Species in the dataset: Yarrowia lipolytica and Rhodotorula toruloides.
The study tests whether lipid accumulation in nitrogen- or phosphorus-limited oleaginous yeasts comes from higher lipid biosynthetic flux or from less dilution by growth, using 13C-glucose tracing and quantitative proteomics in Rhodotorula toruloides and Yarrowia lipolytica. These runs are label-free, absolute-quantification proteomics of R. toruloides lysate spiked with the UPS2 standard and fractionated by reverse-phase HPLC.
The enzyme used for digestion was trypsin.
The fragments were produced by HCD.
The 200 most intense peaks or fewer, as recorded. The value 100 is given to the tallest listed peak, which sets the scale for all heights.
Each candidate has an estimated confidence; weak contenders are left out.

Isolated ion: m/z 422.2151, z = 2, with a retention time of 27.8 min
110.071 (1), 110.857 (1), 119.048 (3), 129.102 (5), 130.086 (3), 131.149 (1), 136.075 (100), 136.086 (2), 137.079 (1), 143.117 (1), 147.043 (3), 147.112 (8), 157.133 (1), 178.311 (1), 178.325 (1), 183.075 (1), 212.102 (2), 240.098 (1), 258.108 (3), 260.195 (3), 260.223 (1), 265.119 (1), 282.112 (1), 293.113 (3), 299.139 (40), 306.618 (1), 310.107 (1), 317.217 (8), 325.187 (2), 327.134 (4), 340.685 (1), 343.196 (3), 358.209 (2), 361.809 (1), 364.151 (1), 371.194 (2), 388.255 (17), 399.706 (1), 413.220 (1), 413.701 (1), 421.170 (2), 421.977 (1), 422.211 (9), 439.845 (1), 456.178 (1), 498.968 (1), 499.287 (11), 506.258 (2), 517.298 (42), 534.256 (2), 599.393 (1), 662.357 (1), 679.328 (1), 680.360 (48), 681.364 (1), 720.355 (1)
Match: YYEAGLK
Estimated probability: 0.99
PTMs: none
Formula: C40H58N8O12
Calculated monoisotopic mass: 842.4174 Da
Precursor error: -2.1 ppm
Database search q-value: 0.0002
Measured neutral mass: 842.416 Da
Order not fixed by the main ion series: none
Marked peaks: y1+ +K at 147.11, y2+ +L at 260.20, y3+ +G at 317.22, y4+ +A at 388.26, y5+ +E at 517.30, y6+ +Y at 680.36, y6++ at 340.69, b2+ +YY at 327.13, b3+ +E at 456.18, y1-H2O+ at 129.10, y1-NH3+ at 130.09, y5-H2O+ at 499.29, y6-H2O+ at 662.36, a2+ at 299.14, precursor-NH3++ at 413.70, int EAG-H2O at 240.10, int EAG at 258.11, int YE-CO at 265.12, int YE at 293.11, int YEA at 364.15, int EAGL at 371.19, int YEAG at 421.17, immonium Y at 136.08, immonium Y M+1 at 137.08, y6+ M+1 at 681.36